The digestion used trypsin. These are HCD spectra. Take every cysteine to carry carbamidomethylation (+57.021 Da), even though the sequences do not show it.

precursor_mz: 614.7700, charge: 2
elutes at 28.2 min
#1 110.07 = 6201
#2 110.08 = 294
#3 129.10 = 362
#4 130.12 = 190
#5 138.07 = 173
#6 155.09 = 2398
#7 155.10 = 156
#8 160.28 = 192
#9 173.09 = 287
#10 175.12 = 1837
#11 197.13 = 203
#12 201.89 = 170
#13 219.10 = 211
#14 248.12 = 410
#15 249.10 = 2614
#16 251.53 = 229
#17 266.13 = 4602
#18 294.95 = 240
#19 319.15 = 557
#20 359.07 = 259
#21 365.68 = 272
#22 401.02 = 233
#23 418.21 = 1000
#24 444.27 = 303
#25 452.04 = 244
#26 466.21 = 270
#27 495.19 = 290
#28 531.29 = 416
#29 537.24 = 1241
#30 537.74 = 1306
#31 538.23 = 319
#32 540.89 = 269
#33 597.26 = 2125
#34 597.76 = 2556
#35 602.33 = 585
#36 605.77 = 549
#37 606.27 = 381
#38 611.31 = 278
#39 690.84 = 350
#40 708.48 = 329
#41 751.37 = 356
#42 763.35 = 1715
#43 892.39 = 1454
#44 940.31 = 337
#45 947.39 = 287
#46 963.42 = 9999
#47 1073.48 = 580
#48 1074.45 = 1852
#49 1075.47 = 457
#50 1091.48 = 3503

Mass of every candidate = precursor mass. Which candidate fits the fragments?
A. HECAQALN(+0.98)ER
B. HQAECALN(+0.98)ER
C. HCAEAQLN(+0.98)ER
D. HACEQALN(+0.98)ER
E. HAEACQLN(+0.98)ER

B (HQAECALN(+0.98)ER).

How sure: 90%
Assigned peaks: 110.07 is H immonium, 175.12 is y1, 248.12 is b2-H2O, 249.10 is b2-NH3, 266.13 is b2, 319.15 is b3-H2O, 466.21 is b4, 537.24 is y9-H2O^2, 537.74 is y9-H2O^2+i, 605.77 is precursor-H2O^2, 606.27 is precursor-NH3^2, 763.35 is y6, 892.39 is y7, 963.42 is y8, 1073.48 is y9-H2O, 1074.45 is y9-NH3, 1091.48 is y9